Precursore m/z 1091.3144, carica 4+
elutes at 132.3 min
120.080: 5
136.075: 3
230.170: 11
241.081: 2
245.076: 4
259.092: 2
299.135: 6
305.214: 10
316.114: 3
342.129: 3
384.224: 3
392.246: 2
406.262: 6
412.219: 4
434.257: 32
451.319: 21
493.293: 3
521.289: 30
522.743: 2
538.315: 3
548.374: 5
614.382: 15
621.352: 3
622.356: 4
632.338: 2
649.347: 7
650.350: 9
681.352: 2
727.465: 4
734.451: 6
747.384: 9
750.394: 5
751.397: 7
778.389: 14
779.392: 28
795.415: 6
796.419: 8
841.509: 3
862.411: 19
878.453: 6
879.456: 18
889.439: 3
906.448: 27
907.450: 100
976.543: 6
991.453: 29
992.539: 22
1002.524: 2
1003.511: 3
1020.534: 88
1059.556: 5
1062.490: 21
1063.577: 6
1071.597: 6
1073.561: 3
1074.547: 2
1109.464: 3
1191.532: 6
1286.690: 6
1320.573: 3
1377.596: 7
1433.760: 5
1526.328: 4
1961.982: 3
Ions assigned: 451.32 y1; 614.38 y2; 727.47 y3; 841.51 y4; 1071.60 y6; 1286.69 y8; 1433.76 y9; 392.25 b1; 521.29 b2; 747.38 b4; 862.41 b5; 991.45 b6; 1062.49 b7; 1191.53 b8; 1320.57 b9; 1377.60 b10; 493.29 a2; 299.14 int PSN; 316.11 int DEA; 342.13 int PED; 412.22 int LPSN; 120.08 F immonium; 136.08 Y immonium; 305.21 whole tag
Peptide call: [TMTpro]-SEPEDEAEEGLGGLPSNISSISSLLLFNTTENLYK[TMTpro], 0.90
Modified residues: a TMTpro tag on the N-terminus and a TMTpro tag on K35; Chemical formula: C179[13C]14H307N41[15N]4O68; Calculated monoisotopic mass: 4361.2299 Da; Matched intensity: 32%; Bond coverage: 16 of 34; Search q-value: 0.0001; Observed mass: 4361.228 Da; Order not shown by the fragments: P3-E4, L11-L26, N28-T29, T30-E31

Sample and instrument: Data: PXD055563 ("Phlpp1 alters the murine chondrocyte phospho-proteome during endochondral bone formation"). Sample source (organism): Mus musculus. Experimental condition: material: chondrocytes; extract: total protein (unenriched); fraction: 08. Enzyme: trypsin. The instrument used was Orbitrap Fusion Lumos.